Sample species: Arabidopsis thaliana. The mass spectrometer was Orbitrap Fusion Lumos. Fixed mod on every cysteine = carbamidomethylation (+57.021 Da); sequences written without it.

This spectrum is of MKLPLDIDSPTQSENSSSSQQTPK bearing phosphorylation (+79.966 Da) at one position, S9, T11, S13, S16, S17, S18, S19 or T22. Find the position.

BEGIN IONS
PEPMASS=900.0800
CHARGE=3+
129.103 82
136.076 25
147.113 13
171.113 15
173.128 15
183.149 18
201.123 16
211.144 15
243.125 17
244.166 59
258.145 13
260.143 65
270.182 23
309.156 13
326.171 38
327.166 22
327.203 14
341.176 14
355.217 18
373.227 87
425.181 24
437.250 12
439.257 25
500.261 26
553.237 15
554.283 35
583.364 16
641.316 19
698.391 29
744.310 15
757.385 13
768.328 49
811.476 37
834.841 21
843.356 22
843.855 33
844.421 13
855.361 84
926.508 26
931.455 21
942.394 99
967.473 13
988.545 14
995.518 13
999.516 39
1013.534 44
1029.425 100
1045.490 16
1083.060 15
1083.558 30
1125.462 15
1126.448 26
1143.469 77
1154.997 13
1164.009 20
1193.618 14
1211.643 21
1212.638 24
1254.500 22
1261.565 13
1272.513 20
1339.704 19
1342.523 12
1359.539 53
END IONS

y_3 at 425.181 and y_4 at 553.237 can be explained by T22 but not by S19. T22 fits y_3 at 425.181, y_4 at 553.237 and y_6 at 768.328; the alternative, S18, fails to. Evidence: y_3 at 425.181, y_6 at 768.328 and y_7 at 855.361. Fits T22. Does not fit S17. Site assignment: T22 (MKLPLDIDSPTQSENSSSSQQT(ph)PK).

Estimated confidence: 0.99
Annotated peaks: 129.103 is y_1-18 | 147.113 is y_1 | 183.149 is internal LP-28 | 211.144 is internal LP | 244.166 is y_2 | 260.143 is b_2 | 309.156 is internal PTQ-18 | 326.171 is internal PLD | 327.166 is internal PTQ | 327.203 is y_3-98 | 355.217 is b_3-18 | 373.227 is b_3 | 425.181 is y_3 | 439.257 is internal LPLD | 553.237 is y_4 | 554.283 is internal PLDID | 583.364 is b_5 | 641.316 is internal PLDIDS | 698.391 is b_6 | 744.310 is y_13^2 | 757.385 is y_7-98 | 768.328 is y_6 | 811.476 is b_7 | 834.841 is y_15-17^2 | 843.356 is y_15^2 | 843.855 is y_15^2 isotope | 844.421 is y_8-98 | 855.361 is y_7 | 926.508 is b_8 | 931.455 is y_9-98 | 942.394 is y_8 | 995.518 is b_9-18 | 1013.534 is b_9 | 1029.425 is y_9 | 1045.490 is y_10-98 | 1125.462 is y_10-18 | 1126.448 is y_10-17 | 1143.469 is y_10 | 1154.997 is y_21-17^2 | 1193.618 is b_11-18 | 1211.643 is b_11 | 1212.638 is b_11 isotope | 1254.500 is y_11-18 | 1261.565 is y_12-98 | 1272.513 is y_11 | 1339.704 is b_12 | 1342.523 is y_12-17 | 1359.539 is y_12